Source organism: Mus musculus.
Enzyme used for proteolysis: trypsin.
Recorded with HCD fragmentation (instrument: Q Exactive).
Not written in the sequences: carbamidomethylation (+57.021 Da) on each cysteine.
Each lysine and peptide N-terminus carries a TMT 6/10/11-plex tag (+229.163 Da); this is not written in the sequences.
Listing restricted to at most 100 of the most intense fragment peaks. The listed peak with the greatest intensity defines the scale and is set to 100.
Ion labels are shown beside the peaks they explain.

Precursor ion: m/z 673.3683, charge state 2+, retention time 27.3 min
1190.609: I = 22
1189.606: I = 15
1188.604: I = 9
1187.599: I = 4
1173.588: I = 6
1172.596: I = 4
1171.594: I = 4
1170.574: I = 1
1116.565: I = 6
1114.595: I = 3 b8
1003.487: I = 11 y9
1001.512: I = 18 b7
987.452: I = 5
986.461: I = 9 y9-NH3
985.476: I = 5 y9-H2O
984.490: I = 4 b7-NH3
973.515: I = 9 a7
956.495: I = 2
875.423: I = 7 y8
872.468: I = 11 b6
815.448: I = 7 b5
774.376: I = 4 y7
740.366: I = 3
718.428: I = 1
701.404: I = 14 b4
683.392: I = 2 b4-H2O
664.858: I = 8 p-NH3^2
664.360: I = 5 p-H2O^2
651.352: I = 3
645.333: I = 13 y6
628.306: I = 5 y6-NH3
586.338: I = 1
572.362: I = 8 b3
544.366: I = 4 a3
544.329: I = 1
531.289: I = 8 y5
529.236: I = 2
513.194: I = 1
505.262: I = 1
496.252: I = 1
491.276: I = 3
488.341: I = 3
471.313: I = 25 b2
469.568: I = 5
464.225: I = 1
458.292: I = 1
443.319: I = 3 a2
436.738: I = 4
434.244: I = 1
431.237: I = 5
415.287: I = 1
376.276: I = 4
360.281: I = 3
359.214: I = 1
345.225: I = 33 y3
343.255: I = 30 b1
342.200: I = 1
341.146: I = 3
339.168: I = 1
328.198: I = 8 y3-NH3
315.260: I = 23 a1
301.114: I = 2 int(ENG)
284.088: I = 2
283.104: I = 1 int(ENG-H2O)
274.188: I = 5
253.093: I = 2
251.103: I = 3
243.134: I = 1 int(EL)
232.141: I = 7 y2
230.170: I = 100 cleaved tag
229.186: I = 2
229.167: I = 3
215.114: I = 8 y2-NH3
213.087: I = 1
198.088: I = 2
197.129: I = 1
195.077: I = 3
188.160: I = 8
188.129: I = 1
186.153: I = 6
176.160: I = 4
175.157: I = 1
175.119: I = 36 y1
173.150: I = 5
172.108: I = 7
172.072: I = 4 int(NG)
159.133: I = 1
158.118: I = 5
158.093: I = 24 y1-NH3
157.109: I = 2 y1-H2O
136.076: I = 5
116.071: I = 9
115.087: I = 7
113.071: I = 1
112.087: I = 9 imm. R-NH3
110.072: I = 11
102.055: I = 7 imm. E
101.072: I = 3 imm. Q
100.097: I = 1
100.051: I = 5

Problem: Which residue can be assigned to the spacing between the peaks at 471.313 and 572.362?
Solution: Difference 101.049, in line with threonine (T) (residue mass 101.048).

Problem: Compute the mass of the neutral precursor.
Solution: From (m/z − 1.00728) × 2 we get 1344.722 Da.

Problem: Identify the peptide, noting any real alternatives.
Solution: LQTENGELGR [secure]

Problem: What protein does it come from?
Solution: Myosin-7B (Myh7b, A2AQP0), residues 1287 to 1296.